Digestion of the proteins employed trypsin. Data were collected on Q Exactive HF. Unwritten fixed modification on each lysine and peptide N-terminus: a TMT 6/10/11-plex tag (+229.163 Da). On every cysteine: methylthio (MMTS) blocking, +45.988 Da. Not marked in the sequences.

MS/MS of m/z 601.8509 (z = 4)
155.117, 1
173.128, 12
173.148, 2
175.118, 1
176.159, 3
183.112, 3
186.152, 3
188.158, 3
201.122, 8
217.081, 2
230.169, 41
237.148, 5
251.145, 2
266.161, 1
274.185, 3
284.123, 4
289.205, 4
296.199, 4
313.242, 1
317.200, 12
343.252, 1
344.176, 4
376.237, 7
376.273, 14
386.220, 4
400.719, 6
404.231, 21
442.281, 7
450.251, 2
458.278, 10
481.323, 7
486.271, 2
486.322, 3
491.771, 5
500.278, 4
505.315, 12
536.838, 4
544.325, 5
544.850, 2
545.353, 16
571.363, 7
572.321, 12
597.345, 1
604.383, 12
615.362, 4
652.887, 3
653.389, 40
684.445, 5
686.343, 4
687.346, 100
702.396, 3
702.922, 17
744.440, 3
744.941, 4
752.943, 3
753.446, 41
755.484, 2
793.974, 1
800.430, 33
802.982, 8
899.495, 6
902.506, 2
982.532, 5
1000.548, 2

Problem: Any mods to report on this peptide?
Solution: None to report.

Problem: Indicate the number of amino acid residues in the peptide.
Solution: Its length is 16 residues.

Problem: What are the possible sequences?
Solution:
- SSPADLVTVTDQKVEK (99%)

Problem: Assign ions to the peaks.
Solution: int VT-CO 173.128, int VT-H2O 183.112, int VT 201.122, int TD 217.081, intact tag 230.169, int PAD 284.123, a1+ 289.205, b1+ 317.200, a2+ 376.237, y1+ 376.273, b2-H2O+ 386.220, b2+ 404.231, y4++ 481.323, int QK 486.322, y2+ 505.315, y5-NH3++ 536.838, a4+ 544.325, y5++ 545.353, b4+ 572.321, prec-H2O++++ 597.345, y3+ 604.383, y7++ 653.389, b5+ 687.346, int TDQK 702.396, y8++ 702.922, y9-H2O++ 744.440, y9-H2O++ M+1 744.941, y9++ 753.446, y10-H2O++ 793.974, b6+ 800.430, y10++ 802.982, b7+ 899.495, b8-H2O+ 982.532, b8+ 1000.548